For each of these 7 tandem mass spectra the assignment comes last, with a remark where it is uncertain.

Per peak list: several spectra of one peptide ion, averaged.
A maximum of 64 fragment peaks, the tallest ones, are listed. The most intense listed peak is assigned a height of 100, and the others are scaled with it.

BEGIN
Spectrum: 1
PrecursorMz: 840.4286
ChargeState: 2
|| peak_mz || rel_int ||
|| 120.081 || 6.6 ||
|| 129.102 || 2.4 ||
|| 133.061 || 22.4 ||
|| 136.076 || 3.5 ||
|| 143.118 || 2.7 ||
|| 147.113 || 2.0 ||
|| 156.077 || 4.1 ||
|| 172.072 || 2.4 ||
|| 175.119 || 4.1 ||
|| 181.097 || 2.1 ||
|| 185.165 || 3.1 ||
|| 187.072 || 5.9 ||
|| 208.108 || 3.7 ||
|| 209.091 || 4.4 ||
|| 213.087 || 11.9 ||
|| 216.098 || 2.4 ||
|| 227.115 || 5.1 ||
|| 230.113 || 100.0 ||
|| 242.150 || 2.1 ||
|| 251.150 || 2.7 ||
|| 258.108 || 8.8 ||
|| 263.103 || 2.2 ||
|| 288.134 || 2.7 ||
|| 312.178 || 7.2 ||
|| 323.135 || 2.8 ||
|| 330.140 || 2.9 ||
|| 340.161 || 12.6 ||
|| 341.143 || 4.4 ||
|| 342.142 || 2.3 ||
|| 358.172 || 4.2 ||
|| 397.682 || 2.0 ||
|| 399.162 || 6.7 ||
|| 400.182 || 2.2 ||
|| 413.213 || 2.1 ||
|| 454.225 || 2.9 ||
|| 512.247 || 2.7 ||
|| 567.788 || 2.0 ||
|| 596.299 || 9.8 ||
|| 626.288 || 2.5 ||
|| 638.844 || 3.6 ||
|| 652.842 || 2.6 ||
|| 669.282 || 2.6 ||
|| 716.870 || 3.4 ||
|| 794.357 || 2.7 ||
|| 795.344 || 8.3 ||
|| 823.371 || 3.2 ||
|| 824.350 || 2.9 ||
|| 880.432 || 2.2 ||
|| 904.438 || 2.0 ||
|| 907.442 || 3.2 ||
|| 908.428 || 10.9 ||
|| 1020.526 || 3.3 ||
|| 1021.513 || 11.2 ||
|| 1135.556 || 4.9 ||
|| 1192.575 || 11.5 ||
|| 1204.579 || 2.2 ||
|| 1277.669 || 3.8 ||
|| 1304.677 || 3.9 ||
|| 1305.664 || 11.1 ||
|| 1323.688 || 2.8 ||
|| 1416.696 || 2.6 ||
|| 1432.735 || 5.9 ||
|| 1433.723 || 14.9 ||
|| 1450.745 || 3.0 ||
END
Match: QPFSNTHLINGIQPN
Confidence: possible
Assignments: imm(F) (120.081); y1 (133.061); int(NG) (172.072); b2-18 (208.108); b2-17 (209.091); y2-17 (213.087); int(NT) (216.098); y2 (230.113); int(IQ) (242.150); int(HL) (251.150); y3-18 (340.161); y3-17 (341.143); y3-17 13C (342.142); y3 (358.172); b7-18^2+ (397.682); int(NGIQ) (413.213); y4-17 (454.225); b10-18^2+ (567.788); b11-18^2+ (596.299); b12-18^2+ (652.842); b13-18^2+ (716.870); b7-18 (794.357); b7-17 (795.344); b8-18 (907.442); b8-17 (908.428); b9-18 (1020.526); b9-17 (1021.513); b10-17 (1135.556); b11-17 (1192.575); b12-18 (1304.677); b12-17 (1305.664); b13-18 (1432.735); b13-17 (1433.723); b13 (1450.745)

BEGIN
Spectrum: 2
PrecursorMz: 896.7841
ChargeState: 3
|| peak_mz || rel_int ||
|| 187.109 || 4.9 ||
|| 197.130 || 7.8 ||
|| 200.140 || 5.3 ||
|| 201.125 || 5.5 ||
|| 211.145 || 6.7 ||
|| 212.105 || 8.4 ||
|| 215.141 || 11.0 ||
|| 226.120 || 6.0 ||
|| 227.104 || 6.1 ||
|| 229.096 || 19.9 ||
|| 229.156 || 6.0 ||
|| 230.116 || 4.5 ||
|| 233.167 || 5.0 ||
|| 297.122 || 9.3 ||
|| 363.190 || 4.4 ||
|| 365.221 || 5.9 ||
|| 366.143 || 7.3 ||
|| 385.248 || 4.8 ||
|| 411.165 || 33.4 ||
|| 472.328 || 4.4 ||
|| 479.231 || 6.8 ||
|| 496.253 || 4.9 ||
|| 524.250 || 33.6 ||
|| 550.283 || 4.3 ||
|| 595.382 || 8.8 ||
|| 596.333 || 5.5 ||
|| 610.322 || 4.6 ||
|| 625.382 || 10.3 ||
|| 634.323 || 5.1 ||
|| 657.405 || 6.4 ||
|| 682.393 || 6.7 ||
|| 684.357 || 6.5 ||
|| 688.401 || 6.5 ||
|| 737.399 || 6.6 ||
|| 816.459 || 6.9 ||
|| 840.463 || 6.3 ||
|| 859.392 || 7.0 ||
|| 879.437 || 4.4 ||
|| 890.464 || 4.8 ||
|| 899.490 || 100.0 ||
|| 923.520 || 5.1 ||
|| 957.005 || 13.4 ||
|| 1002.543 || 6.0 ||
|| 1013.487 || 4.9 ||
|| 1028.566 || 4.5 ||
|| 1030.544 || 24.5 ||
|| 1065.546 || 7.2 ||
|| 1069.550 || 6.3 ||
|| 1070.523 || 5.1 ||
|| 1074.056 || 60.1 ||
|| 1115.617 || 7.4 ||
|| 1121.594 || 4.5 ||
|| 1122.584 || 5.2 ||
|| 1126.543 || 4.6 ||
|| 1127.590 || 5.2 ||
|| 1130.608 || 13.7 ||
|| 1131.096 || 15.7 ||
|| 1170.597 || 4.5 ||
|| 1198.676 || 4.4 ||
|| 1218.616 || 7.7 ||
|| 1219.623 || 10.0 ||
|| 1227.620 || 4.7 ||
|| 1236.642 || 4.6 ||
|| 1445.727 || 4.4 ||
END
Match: QAGGN[Deamidated]ISFDPNIRSDLWQSEALLR
Confidence: probable
Intensity explained: 56%
Order not shown by the fragments: Q1-N5, P10-I12, R13-L16, S19-E20, A21-R24
Assignments: int(IS) (201.125); int(PN) (212.105); b4-17 (297.122); b5-18 (411.165); y4 (472.328); b6-18 (524.250); y6 (688.401); y12^2+ (737.399); y7 (816.459); y15^2+ (899.490); y16^2+ (957.005); y8 (1002.543); y17^2+ (1030.544); y18-17^2+ (1065.546); y18^2+ (1074.056); y19-18^2+ (1121.594); y19^2+ (1130.608); y19^2+ 13C (1131.096)

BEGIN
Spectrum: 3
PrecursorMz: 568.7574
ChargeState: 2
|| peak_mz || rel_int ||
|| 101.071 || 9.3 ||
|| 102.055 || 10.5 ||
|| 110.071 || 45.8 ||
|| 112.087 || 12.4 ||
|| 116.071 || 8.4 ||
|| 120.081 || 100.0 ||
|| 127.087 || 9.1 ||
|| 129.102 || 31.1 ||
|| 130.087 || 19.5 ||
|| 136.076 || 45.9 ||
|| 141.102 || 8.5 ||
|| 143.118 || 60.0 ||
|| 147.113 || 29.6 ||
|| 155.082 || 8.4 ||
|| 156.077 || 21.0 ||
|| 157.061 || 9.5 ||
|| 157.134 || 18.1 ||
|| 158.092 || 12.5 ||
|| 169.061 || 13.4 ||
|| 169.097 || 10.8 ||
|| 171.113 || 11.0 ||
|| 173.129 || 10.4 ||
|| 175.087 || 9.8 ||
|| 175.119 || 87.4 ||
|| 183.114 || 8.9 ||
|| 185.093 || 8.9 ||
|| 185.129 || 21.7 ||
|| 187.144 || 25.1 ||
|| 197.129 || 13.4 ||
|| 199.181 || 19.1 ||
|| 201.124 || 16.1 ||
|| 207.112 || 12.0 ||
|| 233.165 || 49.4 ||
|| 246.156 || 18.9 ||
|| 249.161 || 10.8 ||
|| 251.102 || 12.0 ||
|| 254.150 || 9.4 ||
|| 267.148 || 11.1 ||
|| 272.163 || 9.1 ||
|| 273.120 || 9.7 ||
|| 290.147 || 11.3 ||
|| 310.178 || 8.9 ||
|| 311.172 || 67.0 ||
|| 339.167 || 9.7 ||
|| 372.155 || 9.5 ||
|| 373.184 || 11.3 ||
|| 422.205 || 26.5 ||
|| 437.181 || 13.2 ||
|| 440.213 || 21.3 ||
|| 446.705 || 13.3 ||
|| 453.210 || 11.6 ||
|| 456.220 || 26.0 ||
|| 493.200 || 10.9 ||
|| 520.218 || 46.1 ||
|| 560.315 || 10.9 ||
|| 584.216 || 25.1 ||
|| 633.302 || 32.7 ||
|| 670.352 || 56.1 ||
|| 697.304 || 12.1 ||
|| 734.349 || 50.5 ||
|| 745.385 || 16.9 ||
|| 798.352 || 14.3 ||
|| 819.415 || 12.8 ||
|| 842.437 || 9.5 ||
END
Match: Q[Gln->pyro-Glu]GGITLM[Oxidation]M[Oxidation]DR
Confidence: confident
Intensity explained: 38%
Protein match: Ketol-acid reductoisomerase (NADP(+)) (ilvC, P05793)
Species: Escherichia coli
Order not shown by the fragments: Q1-G2
Assignments: imm(R-17) (112.087); y1-17 (158.092); b2 (169.061); y1 (175.119); int(GIT-18) (254.150); int(GIT) (272.163); y2-17 (273.120); y2 (290.147); a4 (311.172); b4 (339.167); y3-64 (373.184); b5-18 (422.205); y3 (437.181); b5 (440.213); y7^2+ (456.220); y4-64 (520.218); y4 (584.216); y5-64 (633.302); y5 (697.304); y6-64 (734.349); y6 (798.352)

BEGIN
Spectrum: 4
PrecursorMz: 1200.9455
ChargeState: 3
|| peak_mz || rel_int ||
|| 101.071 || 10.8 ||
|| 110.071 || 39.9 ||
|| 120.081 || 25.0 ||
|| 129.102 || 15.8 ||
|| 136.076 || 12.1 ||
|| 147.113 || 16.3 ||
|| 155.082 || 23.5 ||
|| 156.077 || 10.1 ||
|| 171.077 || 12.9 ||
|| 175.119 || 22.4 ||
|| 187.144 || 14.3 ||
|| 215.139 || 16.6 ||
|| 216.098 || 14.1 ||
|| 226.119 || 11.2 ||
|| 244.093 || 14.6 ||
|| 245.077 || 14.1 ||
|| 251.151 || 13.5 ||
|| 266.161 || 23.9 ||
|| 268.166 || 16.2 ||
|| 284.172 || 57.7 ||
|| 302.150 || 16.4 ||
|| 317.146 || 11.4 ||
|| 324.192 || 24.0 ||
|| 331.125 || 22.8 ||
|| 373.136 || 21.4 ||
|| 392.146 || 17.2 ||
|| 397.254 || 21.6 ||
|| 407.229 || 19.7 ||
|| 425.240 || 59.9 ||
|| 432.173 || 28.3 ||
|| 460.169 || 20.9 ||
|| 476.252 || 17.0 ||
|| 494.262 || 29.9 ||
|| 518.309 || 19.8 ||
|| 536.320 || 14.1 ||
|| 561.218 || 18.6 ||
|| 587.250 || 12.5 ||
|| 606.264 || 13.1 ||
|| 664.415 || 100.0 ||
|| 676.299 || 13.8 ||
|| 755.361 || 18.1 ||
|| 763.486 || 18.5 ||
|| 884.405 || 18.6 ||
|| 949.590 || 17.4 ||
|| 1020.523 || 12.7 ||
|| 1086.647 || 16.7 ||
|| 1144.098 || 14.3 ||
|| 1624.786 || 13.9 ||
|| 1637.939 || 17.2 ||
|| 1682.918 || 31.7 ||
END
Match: Q[Gln->pyro-Glu]VLTSQDEFVIAPGFSTDPLEEQHSVVPGLLHK
Confidence: probable
Intensity explained: 82%
Protein match: L-lysine 2,3-aminomutase (epmB, P39280)
Species: Escherichia coli
Order not shown by the fragments: Q1-L3, S5-D7, F9-A12, P13-D18, P19-Q23, S25-V26, P28-L30
Assignments: imm(Q) (101.071); imm(H) (110.071); imm(F) (120.081); y1-18 (129.102); y1 (147.113); int(PG) (155.082); int(LT-28) (187.144); int(LT) (215.139); int(SQ) (216.098); int(APG) (226.119); int(QD) (244.093); int(DE) (245.077); int(LH) (251.151); y2-18 (266.161); int(PGL) (268.166); y2 (284.172); int(PGF) (302.150); int(TSQ) (317.146); b3 (324.192); int(SQD) (331.125); int(QDE) (373.136); int(DEF) (392.146); y3 (397.254); b4-18 (407.229); b4 (425.240); int(TSQD) (432.173); int(SQDE) (460.169); b5-18 (494.262); int(PGLLH) (518.309); y6 (664.415); b7 (755.361); y7 (763.486); b8 (884.405); y9 (949.590); y10 (1086.647); y21^2+ (1144.098); y15 (1682.918)

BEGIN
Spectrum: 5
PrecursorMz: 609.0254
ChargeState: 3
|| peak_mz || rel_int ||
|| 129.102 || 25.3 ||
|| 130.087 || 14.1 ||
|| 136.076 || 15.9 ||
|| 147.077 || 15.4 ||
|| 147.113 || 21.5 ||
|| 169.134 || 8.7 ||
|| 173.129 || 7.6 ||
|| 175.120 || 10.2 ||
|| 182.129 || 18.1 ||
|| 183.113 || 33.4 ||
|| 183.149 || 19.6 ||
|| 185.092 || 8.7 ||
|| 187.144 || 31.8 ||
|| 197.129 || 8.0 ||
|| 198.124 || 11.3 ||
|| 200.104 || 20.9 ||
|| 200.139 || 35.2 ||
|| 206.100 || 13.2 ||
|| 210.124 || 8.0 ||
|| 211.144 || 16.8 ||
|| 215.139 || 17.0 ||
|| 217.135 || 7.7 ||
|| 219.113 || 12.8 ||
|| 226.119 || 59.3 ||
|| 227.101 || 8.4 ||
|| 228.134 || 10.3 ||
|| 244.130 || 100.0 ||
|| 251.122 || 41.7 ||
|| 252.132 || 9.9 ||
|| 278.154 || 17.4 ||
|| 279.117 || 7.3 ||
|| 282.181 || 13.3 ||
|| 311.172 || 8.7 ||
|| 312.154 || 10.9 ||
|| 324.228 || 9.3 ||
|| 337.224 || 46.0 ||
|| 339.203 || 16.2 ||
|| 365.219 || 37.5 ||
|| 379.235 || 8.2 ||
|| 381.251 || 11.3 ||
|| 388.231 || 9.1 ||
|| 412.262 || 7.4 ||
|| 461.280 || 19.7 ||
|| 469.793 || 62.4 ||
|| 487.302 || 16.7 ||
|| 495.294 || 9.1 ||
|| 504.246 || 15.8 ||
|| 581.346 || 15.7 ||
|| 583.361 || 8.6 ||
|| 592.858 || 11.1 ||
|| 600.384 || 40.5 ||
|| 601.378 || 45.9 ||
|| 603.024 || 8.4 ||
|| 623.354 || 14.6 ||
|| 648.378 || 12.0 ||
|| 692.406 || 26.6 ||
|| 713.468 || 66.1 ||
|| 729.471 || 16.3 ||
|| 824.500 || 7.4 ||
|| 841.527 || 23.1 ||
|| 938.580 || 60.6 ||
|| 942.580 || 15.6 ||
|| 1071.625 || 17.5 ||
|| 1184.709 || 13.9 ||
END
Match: QVTIAQLENVKPLLMK
Confidence: confident
Intensity explained: 26%
Order not shown by the fragments: Q1-V2, T3-I4, A5-Q6, N9-V10, P12-L14
Assignments: y1-18 (129.102); y1-17 (130.087); y1 (147.113); a2 (200.139); b2-18 (210.124); b2 (228.134); y2 (278.154); b3-18 (311.172); b3-17 (312.154); int(PLL) (324.228); b5-18 (495.294); y10^2+ (592.858); y5 (601.378); parent-18^3+ (603.024); b6-18 (623.354); y11-17^2+ (648.378); y12^2+ (692.406); y6 (729.471); y8 (942.580); y9 (1071.625); y10 (1184.709)

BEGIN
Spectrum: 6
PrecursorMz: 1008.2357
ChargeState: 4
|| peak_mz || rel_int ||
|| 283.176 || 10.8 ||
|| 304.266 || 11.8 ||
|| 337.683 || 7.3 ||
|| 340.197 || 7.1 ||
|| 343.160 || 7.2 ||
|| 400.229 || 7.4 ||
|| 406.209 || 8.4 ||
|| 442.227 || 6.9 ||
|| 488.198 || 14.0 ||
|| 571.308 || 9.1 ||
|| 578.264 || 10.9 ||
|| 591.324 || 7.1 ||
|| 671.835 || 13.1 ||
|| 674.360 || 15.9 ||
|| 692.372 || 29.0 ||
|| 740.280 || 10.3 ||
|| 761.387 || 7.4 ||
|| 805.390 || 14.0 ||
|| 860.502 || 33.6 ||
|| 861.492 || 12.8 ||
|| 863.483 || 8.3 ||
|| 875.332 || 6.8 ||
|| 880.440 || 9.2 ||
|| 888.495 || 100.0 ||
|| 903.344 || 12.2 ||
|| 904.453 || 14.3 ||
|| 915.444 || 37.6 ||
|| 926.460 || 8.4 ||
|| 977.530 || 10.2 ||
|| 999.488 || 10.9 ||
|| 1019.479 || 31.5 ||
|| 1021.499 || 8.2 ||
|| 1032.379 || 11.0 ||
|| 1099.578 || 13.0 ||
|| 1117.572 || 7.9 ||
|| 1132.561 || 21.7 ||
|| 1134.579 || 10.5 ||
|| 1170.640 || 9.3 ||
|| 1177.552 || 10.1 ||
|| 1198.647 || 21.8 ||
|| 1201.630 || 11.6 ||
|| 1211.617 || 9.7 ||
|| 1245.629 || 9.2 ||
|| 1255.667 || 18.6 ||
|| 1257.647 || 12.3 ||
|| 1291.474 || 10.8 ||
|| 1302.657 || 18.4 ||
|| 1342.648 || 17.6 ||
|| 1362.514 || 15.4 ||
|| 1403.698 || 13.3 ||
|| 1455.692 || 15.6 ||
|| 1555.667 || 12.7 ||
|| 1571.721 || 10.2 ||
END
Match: RASYITPVPGGVGPMTVATLIEN[Deamidated]TLQAC[Carbamidomethyl]VEYHDPQDE
Confidence: probable
Intensity explained: 45%
Protein match: Bifunctional protein FolD (folD, P24186)
Species: Escherichia coli
Order not shown by the fragments: R1-I5, P7-V8, P9-G11, P14-Q26, C28-V29, H32-D33, P34-E37
Assignments: b6-18^2+ (337.683); y4 (488.198); b5 (591.324); b6-18 (674.360); b6 (692.372); y6 (740.280); a8 (860.502); a8 13C (861.492); b8 (888.495); y7 (903.344); y8 (1032.379); b11 (1099.578); a12 (1170.640); b12 (1198.647); b13 (1255.667); y10 (1291.474); y11 (1362.514); y29^2+ (1571.721)

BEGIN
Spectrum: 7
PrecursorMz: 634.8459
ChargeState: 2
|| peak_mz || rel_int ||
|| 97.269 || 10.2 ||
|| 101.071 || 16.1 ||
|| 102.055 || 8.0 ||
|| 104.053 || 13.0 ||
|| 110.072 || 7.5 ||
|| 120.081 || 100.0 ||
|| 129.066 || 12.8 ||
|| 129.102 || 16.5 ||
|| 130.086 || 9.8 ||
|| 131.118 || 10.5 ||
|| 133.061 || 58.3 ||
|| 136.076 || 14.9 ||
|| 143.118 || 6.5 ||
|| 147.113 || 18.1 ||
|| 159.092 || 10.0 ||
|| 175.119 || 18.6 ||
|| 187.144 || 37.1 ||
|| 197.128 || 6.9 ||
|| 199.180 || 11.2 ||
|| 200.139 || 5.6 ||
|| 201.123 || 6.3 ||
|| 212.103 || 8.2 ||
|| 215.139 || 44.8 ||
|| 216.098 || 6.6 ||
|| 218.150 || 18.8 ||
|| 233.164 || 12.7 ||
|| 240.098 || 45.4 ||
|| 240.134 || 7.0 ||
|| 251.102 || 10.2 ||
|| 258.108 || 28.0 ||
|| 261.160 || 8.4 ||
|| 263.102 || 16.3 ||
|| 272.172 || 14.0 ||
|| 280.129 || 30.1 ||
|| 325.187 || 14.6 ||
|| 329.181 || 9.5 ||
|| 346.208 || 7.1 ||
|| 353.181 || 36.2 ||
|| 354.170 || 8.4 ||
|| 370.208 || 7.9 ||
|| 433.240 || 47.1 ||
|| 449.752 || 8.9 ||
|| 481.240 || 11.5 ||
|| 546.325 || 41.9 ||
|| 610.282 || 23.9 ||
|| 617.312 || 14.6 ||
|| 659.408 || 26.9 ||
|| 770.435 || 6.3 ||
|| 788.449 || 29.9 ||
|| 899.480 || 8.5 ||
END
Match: Q[Gln->pyro-Glu]QLQEILSQAK
Confidence: confident
Intensity explained: 45%
Protein match: Membrane-bound lytic murein transglycosylase B (mltB, P41052)
Species: Escherichia coli
Order not shown by the fragments: Q1-Q2
Assignments: imm(Q) (101.071); imm(E) (102.055); y1-18 (129.102); y1-17 (130.086); y1 (147.113); y2-18 (200.139); y2-17 (201.123); a2 (212.103); y2 (218.150); b2 (240.098); a3 (325.187); y3-17 (329.181); y3 (346.208); b3 (353.181); int(QLQ) (370.208); y4 (433.240); y8-18^2+ (449.752); b4 (481.240); y5 (546.325); b5 (610.282); y6 (659.408); y7-18 (770.435); y7 (788.449); y8-17 (899.480)

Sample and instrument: The sample under study is from Escherichia coli. Fragmentation = HCD.